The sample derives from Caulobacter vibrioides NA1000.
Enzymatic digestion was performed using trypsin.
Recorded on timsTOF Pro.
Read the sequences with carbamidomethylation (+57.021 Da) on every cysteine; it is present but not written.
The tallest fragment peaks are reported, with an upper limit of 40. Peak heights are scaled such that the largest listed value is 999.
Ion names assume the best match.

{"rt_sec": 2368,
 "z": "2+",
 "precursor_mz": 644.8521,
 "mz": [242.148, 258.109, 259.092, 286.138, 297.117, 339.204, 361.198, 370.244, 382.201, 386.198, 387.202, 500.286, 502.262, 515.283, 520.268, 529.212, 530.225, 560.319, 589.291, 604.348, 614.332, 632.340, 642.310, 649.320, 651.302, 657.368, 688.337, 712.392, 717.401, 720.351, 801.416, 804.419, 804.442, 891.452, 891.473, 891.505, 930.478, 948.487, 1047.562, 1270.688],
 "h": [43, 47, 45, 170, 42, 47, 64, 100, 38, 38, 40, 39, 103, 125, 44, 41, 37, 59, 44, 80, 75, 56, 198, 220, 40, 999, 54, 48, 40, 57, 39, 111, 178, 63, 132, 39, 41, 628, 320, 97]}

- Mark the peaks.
  560.319: y5; 657.368: y6 +P; 804.442: y7 +F; 891.473: y8 +S; 948.487: y9 +G; 1047.562: y10 +V; 242.148: b3 +AGI; 632.340: b7; 930.478: y9-18; 515.283: y10-18^2+; 614.332: b7-18; 604.348: a7

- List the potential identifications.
  AGIVGSFPSLNAR
Probability correct: 99%
Other possibilities: none found